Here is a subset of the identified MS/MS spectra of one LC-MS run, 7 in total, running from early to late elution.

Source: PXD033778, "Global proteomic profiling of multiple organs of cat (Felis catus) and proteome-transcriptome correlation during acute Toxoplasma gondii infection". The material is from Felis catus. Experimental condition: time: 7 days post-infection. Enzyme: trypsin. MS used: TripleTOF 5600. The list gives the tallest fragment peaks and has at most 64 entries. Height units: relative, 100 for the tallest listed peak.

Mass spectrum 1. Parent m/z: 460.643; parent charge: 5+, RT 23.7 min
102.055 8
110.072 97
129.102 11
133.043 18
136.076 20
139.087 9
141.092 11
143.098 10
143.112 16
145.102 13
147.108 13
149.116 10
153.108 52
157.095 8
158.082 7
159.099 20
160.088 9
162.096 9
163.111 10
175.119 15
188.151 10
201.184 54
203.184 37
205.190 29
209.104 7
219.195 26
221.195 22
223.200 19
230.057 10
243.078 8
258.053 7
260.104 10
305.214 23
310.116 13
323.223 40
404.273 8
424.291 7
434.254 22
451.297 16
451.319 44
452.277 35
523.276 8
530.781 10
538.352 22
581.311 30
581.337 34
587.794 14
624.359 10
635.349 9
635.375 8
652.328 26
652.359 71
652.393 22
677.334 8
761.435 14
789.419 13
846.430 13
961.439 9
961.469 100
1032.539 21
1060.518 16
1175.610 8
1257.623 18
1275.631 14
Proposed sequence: [iTRAQ8plex]-FEAHGDVNTIVC[Carbamidomethyl]NSK[iTRAQ8plex] (confidence 0.99)
Peak identities:
mz,ion
102.06,immonium E
110.07,immonium H
133.04,immonium C(cam)
305.21,intact tag
310.12,internal HGD
424.29,a1+
451.32,y1+
452.28,b1+
530.78,b7++
538.35,y2+
587.79,b8++
624.36,a3+
635.38,y3-NH3+
652.36,b3+
652.39,y3+
789.42,b4+
846.43,b5+
961.47,b6+
1032.54,a7+
1060.52,b7+
1257.62,b9-H2O+
1275.63,b9+

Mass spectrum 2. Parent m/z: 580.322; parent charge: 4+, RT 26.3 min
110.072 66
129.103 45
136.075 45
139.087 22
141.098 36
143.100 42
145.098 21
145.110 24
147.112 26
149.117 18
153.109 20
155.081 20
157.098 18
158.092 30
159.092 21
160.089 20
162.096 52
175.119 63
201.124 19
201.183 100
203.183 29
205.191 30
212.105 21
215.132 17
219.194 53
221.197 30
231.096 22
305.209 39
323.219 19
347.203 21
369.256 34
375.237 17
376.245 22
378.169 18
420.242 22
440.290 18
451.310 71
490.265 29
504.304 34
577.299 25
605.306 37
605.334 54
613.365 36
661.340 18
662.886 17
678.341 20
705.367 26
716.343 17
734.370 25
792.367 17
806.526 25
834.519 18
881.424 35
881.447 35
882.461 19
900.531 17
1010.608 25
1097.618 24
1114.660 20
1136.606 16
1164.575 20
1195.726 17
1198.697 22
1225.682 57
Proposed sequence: [iTRAQ8plex]-K[iTRAQ8plex]SGESQVLFETEISR (confidence 0.99)
Peak identities:
mz,ion
158.09,y1-NH3+
175.12,y1+
369.26,b1++
375.24,y3+
378.17,internal FET
605.33,y5+
613.37,b6++
662.89,b7++
716.34,y6-H2O+
734.37,y6+
806.53,b2-H2O+
881.45,y7+
1010.61,b4+
1225.68,b6+

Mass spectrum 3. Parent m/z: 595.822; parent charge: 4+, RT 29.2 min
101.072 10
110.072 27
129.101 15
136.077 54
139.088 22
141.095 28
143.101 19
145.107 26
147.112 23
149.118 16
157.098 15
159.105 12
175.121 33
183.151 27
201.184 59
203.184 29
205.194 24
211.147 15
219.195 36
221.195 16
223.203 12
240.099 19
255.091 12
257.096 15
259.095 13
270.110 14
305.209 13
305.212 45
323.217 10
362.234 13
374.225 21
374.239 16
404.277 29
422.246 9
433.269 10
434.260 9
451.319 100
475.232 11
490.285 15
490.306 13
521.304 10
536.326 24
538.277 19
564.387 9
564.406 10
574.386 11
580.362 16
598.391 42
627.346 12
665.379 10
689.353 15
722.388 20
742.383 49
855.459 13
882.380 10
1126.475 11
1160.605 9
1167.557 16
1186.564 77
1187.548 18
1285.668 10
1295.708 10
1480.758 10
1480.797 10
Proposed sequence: [iTRAQ8plex]-GQHDLESDVQQQLFK[iTRAQ8plex] (confidence 0.99)
Peak identities:
mz,ion
101.07,immonium Q
110.07,immonium H
305.21,intact tag
362.23,b1+
451.32,y1+
490.29,b2+
598.39,y2+
627.35,b3+
742.38,b4+
855.46,b5+
1186.56,b8+

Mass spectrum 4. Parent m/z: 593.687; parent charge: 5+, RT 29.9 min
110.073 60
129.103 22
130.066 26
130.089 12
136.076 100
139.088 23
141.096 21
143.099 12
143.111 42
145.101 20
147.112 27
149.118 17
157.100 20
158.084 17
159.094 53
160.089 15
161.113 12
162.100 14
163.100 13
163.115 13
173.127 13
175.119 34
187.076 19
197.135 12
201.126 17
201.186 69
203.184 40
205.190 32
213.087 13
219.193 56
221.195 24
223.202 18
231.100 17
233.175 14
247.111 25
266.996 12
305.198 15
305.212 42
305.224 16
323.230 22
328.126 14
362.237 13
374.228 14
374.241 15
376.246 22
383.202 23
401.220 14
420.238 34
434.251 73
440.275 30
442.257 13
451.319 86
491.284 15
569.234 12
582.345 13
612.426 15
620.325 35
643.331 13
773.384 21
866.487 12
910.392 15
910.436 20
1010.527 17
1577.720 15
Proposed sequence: [iTRAQ8plex]-EWFQYTEVPGNHYVHMNQPQR (confidence 0.90)
Peak identities:
mz,ion
110.07,immonium H
136.08,immonium Y
159.09,immonium W
175.12,y1+
305.21,intact tag
383.20,y3-NH3+
434.25,b1+
620.33,b2+
773.38,y6+
910.44,y7+
1577.72,y13+

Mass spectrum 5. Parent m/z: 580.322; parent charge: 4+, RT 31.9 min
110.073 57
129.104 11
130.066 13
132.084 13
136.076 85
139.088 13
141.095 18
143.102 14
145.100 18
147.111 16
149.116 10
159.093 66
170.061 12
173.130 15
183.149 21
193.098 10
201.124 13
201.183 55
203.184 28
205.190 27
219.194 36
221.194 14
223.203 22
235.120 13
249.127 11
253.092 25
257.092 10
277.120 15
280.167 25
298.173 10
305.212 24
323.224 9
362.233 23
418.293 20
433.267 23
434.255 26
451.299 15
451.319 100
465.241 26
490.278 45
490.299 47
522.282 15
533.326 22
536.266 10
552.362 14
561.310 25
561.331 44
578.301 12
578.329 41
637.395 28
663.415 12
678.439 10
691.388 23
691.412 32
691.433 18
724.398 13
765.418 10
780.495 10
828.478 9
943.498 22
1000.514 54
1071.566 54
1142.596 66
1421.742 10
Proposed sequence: [iTRAQ8plex]-C[Carbamidomethyl]LIHDGAAPISLEWK[iTRAQ8plex] (confidence 0.99)
Peak identities:
mz,ion
110.07,immonium H
159.09,immonium W
305.21,intact tag
451.32,y1+
465.24,b1+
578.33,b2+
637.40,y2+
663.42,a3+
691.41,b3+
828.48,b4+
943.50,b5+
1000.51,b6+
1071.57,b7+
1142.60,b8+
1421.74,b11-H2O+

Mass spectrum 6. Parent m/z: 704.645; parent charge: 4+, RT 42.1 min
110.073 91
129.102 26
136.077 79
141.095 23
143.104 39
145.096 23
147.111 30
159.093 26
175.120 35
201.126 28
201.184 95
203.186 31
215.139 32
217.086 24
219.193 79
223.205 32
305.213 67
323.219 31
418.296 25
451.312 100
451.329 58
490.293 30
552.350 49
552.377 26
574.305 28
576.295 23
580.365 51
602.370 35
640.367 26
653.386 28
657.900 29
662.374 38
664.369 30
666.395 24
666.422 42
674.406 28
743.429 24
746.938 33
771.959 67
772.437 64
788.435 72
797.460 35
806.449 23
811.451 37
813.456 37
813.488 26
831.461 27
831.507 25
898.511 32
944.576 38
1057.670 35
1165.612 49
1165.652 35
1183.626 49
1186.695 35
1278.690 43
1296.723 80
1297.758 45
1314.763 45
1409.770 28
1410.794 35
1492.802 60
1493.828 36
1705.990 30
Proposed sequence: [iTRAQ8plex]-QLGAHSPSTLLTTLMFFNTK[iTRAQ8plex] (confidence 0.90)
Peak identities:
mz,ion
110.07,immonium H
305.21,intact tag
451.31,y1+
552.38,y2+
674.41,b4+
746.94,b12-H2O++
797.46,b13-H2O++
806.45,b13++
813.49,y4+
898.51,b6+
1165.61,b9-H2O+
1183.63,b9+
1278.69,b10-H2O+
1296.72,b10+
1493.83,b12-NH3+

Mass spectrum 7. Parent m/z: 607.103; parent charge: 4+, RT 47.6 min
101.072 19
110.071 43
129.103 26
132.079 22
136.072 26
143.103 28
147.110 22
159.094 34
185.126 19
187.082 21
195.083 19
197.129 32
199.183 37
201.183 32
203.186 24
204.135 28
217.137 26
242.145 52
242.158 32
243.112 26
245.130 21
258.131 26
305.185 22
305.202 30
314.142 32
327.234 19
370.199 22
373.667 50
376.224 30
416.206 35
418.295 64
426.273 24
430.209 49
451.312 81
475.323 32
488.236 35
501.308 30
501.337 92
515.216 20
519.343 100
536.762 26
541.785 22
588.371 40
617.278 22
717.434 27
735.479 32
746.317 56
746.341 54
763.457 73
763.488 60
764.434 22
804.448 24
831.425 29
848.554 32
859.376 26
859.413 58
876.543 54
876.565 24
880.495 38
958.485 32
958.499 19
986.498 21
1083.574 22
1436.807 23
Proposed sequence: [iTRAQ8plex]-LTPFILGALIAMYEHK[iTRAQ8plex] (confidence 0.90)
Peak identities:
mz,ion
110.07,immonium H
418.30,b1+
451.31,y1+
501.34,b2-H2O+
519.34,b2+
541.79,y6++
588.37,y2+
717.43,y3+
763.46,b4+
848.55,a5+
876.54,b5+
880.50,y4+
1436.81,y10+